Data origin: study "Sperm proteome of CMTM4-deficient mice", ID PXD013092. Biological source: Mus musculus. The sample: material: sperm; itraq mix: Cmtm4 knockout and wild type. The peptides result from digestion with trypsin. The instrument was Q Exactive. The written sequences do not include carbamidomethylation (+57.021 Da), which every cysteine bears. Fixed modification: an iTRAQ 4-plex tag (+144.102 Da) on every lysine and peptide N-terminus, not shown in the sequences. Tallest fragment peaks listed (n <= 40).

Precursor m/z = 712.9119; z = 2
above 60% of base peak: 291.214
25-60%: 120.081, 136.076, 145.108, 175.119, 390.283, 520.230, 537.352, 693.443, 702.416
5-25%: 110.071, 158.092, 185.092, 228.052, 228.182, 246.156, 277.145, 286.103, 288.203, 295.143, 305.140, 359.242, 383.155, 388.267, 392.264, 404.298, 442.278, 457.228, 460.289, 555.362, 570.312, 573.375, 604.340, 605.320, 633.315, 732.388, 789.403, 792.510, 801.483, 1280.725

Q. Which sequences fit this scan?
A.
  CGTGIVGVFVK (0.99)

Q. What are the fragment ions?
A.
291.214 y1
120.081 imm F
145.108 whole tag
537.352 y3
520.230 b4
390.283 y2
693.443 y5
633.315 b5
789.403 b7
605.320 a5
792.510 y6
732.388 b6
305.140 b1
277.145 a1

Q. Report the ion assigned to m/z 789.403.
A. The peak at m/z 789.403 is assigned to b7, which represents the first 7 residues (CGTGIVG), charge 1+.